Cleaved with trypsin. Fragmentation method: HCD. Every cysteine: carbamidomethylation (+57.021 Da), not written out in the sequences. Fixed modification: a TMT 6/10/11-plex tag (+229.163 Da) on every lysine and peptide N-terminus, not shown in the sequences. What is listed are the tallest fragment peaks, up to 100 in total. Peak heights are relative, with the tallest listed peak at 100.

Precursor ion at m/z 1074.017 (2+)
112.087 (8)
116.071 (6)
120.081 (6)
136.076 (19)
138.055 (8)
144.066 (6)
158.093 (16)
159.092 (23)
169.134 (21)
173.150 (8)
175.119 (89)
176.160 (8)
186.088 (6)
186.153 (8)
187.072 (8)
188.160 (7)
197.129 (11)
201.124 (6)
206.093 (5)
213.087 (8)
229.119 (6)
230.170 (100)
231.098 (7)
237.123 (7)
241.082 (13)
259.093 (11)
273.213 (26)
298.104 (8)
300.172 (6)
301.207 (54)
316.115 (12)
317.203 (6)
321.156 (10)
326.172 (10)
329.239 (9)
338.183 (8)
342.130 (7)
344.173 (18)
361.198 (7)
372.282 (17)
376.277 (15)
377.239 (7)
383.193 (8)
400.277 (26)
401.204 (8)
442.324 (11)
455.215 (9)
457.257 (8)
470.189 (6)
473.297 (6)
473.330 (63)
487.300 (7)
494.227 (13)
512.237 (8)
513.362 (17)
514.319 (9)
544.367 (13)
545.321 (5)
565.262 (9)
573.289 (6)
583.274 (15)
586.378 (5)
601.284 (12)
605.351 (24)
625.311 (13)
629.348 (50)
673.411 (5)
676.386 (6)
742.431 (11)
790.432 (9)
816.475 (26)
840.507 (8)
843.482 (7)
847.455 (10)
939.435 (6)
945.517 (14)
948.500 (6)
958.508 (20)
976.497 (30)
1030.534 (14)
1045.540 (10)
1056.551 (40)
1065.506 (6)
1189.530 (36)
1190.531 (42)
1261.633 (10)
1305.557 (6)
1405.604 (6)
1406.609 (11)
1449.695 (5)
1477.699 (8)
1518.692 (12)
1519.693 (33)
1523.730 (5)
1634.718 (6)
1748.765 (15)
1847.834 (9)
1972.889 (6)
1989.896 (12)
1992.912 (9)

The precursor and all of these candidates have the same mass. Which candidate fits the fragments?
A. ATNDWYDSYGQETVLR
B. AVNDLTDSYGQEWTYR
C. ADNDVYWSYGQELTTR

AVNDLTDSYGQEWTYR, listed as B. The number of matched b and y ions is 3 for A, 15 for B and 3 for C.

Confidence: 99%
What each peak is: 175.119: y1, 338.183: y2, 625.311: y4, 939.435: y7, 1189.530: y9, 1405.604: y11, 1518.692: y12, 301.207: b1, 400.277: b2, 514.319: b3, 629.348: b4, 742.431: b5, 843.482: b6, 958.508: b7, 1045.540: b8, 158.093: y1-NH3, 321.156: y2-NH3, 273.213: a1, 372.282: a2, 1065.506: precursor-NH3++, 112.087: R-NH3 immonium, 136.076: Y immonium, 159.092: W immonium, 230.170: whole tag, 1190.531: y9 isotope